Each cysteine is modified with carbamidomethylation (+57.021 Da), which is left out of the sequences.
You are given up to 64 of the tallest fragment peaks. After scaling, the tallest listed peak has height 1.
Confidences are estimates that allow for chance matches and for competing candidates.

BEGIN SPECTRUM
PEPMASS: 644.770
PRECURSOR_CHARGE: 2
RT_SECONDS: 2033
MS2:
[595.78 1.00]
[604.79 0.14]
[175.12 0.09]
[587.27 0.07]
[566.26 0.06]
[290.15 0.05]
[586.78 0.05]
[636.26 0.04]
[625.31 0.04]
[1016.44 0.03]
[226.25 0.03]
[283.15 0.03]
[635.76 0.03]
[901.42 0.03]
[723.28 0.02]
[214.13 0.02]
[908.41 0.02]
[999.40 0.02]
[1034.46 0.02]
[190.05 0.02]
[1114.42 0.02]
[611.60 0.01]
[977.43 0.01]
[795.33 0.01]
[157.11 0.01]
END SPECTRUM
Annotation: 157.11 is y1-H2O, 175.12 is y1, 214.13 is b2, 283.15 is b3-H3PO4, 290.15 is y2, 566.26 is y4, 595.78 is p-H3PO4^2, 625.31 is b6-H3PO4, 635.76 is p-H2O^2, 636.26 is p-NH3^2, 723.28 is b6, 795.33 is y6, 901.42 is b8-H3PO4, 908.41 is y7, 977.43 is y8-H3PO4, 999.40 is b8, 1016.44 is b9-H3PO4, 1034.46 is y9-H3PO4, 1114.42 is b9
Proposed peptide: RGS[+79.9663]LNDFEDR, probability 0.99
Mods: phosphorylation on S3
Formula: C49H78N17O22P
Monoisotopic mass: 1287.5245 Da
Matched intensity: 83%
Measured neutral mass: 1287.525 Da
Order taken from the database: R1-G2, N5-D6, F7-E8

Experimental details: The sample derives from Arabidopsis thaliana. The proteins had been digested by trypsin. Mass spectrometer Q Exactive, fragmentation HCD.